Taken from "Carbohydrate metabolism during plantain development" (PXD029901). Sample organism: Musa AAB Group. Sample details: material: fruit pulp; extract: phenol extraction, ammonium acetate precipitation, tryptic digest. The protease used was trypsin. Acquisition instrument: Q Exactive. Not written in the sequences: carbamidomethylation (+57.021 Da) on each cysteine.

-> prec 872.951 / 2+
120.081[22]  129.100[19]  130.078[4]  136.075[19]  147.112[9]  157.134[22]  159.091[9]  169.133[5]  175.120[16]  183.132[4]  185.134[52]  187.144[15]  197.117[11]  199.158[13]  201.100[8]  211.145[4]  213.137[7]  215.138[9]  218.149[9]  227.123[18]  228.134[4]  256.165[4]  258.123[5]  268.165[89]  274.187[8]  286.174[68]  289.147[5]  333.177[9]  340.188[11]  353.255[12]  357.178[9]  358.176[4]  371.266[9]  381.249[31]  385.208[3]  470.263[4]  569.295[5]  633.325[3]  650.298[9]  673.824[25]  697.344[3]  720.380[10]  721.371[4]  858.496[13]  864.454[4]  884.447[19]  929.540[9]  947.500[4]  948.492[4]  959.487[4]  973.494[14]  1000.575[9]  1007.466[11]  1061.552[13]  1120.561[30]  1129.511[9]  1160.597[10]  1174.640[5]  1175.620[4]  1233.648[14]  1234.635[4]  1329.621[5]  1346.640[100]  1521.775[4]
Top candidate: ALTIPELTQQMWDAK
Estimated probability: 99%
Other candidates: nothing close
PTMs: none
Bonds covered: 8 of 14
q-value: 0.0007
Interpreted peaks: 147.11 is y1; 157.13 is a2; 159.09 is W immonium; 187.14 is internal LT-CO; 211.15 is internal IP; 215.14 is internal LT; 218.15 is y2; 268.17 is b3-H2O; 286.17 is b3; 333.18 is y3; 340.19 is internal IPE; 381.25 is b4-H2O; 569.30 is internal PELTQ; 650.30 is y5; 673.82 is y11++; 721.37 is y12-H2O++; 1007.47 is y8; 1120.56 is y9; 1329.62 is y11-NH3; 1346.64 is y11
Likely also present: LDQLIYIPLPDEASR, 2+, precursor 871.97. Ions: 175.12 is y1; 357.18 is b3; 470.26 is b4; 884.45 is y8; 1160.60 is y10